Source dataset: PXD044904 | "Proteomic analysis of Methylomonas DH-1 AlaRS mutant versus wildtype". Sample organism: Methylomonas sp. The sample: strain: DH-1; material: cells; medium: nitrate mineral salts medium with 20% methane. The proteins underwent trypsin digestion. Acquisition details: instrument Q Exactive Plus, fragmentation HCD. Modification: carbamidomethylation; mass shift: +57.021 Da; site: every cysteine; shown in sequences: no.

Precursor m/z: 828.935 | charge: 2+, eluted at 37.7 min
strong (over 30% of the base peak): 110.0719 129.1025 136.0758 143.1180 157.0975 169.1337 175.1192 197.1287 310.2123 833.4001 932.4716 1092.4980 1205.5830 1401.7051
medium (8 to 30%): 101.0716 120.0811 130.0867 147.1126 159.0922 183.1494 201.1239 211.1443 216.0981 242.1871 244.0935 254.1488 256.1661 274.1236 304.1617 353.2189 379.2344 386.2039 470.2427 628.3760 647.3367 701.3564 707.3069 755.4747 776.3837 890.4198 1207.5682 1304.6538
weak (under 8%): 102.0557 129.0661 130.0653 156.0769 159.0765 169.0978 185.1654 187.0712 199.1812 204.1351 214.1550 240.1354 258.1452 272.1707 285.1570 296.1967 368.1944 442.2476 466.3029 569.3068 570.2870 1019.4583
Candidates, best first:
#1 GVVPVLCVGETLEER (prob. 99%)
Modifications: only the fixed ones; Chemical formula: C71H121N19O24S; Backbone bonds with an ion: 11 of 14; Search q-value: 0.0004; Precursor neutral mass: 1655.855 Da; Order not fixed by the main ion series: G1-V2, T11-E13
Identified fragments:
ion	m/z
y1	175.1192
y2	304.1617
y5	647.3367
y6	776.3837
y7	833.4001
y8	932.4716
y9	1092.4980
y10	1205.5830
y11	1304.6538
y12	1401.7051
y12++	701.3564
b2	157.0975
b3	256.1661
b4	353.2189
a2	129.1025
internal GE-CO	159.0765
internal VP-CO	169.1337
internal GE	187.0712
internal VP	197.1287
internal LC	274.1236
internal VVP	296.1967
internal PVL	310.2123
internal PVLC	470.2427
imm E	102.0557